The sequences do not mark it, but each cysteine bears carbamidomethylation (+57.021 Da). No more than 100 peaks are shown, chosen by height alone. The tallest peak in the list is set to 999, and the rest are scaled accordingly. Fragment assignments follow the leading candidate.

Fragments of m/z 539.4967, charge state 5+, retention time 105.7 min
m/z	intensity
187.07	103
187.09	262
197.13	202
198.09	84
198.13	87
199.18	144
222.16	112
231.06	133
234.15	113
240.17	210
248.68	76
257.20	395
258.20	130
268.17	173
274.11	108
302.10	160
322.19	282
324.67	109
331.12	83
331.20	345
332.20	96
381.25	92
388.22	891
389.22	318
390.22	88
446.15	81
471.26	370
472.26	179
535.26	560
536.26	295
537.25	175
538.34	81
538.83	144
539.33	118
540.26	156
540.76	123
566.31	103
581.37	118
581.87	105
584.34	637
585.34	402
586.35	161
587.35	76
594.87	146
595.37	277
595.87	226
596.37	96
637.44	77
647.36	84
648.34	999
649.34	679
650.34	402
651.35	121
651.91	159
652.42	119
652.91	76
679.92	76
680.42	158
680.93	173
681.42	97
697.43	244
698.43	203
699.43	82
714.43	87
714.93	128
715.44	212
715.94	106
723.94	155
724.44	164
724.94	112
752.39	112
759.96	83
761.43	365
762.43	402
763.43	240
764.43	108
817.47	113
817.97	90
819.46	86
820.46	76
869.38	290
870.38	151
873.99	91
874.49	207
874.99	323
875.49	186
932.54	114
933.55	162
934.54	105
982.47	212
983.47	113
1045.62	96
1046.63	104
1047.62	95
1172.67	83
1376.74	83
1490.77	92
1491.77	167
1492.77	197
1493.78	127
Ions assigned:
234.15,y2 +SK
331.20,y3 +P
388.22,y4 +G
535.26,y5 +M[+15.9949]
648.34,y6 +L
324.67,y6++
761.43,y7 +L
257.20,b2 +KK
637.44,b6
594.87,b11++
679.92,b13++ +LG
873.99,b17++
471.26,y5-CH4SO
584.34,y6-CH4SO
697.43,y7-CH4SO
240.17,b2-NH3
714.43,b14-H2O++
268.17,int(PVA)
302.10,int(ADD)
331.12,int(GSAD)
258.20,b2 M+1
332.20,y3 M+1
389.22,y4 M+1
390.22,y4 M+2
472.26,y5-CH4SO M+1
536.26,y5 M+1
585.34,y6-CH4SO M+1
586.35,y6-CH4SO M+2
587.35,y6-CH4SO M+3
649.34,y6 M+1
650.34,y6 M+2
651.35,y6 M+3
698.43,y7-CH4SO M+1
699.43,y7-CH4SO M+2
714.93,b14-H2O++ M+1
715.44,b14-H2O++ M+2
715.94,b14-H2O++ M+3
Potential peptides:
1) KKPVALLMHGLLGSADDWLLM[+15.9949]GPSK | 99%
Molecular formula: C122H201N31O33S2; Monoisotopic mass: 2692.4445 Da; Precursor error: +1.0 ppm; Explained intensity: 52%; Bonds covered: 11 of 24; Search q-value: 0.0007; Organism: Bombyx mori; Neutral mass: 2692.447 Da

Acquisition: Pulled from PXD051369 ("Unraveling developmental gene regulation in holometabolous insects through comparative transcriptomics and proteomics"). The biological material was derived from Bombyx mori. Experimental condition: material: whole animal; time: egg, freshly laid (white); stage: egg. Proteolysis: trypsin. Which instrument and fragmentation? Orbitrap Exploris 480 and HCD.